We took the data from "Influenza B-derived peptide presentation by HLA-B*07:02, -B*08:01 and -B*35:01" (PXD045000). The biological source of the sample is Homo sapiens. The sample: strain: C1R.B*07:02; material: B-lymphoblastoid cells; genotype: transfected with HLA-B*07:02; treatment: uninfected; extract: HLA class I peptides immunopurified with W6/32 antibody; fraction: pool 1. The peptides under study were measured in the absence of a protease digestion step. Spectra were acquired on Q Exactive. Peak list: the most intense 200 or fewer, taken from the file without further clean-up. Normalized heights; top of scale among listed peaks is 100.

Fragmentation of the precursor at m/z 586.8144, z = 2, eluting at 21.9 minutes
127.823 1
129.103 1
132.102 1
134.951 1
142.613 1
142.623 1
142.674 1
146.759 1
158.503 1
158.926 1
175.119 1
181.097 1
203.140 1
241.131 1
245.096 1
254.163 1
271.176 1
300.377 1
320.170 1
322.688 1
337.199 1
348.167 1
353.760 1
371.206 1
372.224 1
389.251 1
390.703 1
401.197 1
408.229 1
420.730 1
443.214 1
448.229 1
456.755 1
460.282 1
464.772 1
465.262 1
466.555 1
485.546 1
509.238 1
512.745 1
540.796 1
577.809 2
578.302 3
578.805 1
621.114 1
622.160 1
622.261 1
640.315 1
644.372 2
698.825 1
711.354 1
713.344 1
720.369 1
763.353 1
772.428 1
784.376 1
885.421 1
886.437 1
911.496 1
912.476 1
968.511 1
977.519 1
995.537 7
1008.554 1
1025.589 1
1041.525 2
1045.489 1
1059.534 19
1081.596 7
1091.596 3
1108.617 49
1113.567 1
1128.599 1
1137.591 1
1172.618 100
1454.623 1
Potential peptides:
1. M[Oxidation]PRQPSATRL - fairly confident
Modifications: oxidation on M1
Formula: C48H85N17O15S
Precursor mass error: +0.9 ppm
Share of listed intensity explained: 55%
Cleavages seen: 8 of 9
Measured neutral mass: 1171.614 Da
Order taken from the database: P5-S6
Peak identities: 132.102 [y1], 181.097 [b2-CH4SO], 245.096 [b2], 271.176 [y2-NH3], 322.688 [y6²⁺], 337.199 [b3-CH4SO], 348.167 [b6-H2O²⁺], 372.224 [y3-NH3], 389.251 [y3], 401.197 [b3], 443.214 [b8²⁺], 460.282 [y4], 464.772 [y8²⁺], 512.745 [b9-NH3²⁺], 577.809 [p-H2O²⁺], 578.302 [p-NH3²⁺], 578.805 [p-NH3²⁺+i], 644.372 [y6], 713.344 [b6], 772.428 [y7], 784.376 [b7], 885.421 [b8], 911.496 [y8-NH3], 1008.554 [y9-NH3], 1025.589 [y9], 1041.525 [b9], 1172.618 [p]